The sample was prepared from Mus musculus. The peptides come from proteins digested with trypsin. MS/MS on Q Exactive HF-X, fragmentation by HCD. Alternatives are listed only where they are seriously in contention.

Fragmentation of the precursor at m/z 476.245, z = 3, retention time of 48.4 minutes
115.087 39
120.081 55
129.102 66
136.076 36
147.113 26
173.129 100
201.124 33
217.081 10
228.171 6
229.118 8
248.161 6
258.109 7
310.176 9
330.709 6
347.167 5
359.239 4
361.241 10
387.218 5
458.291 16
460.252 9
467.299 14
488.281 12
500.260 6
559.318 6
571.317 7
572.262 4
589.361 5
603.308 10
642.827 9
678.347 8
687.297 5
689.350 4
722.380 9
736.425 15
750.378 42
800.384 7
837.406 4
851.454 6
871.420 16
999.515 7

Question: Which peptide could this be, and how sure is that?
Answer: AAGEVKALDDFYK
Confidence in the match: almost certain
Other possibilities: none found

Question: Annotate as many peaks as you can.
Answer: 115.09 a2 | 120.08 immonium F | 129.10 y1-H2O | 136.08 immonium Y | 147.11 y1 | 258.11 int. AGE | 310.18 y2 | 500.26 y8++ | 642.83 y11++ | 678.35 y12++ | 687.30 y5 | 800.38 y6 | 871.42 y7 | 999.52 y8

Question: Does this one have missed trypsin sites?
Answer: 1 (after K6).

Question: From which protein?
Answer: Protein pelota homolog (Pelo, Q80X73), residues 271 to 283.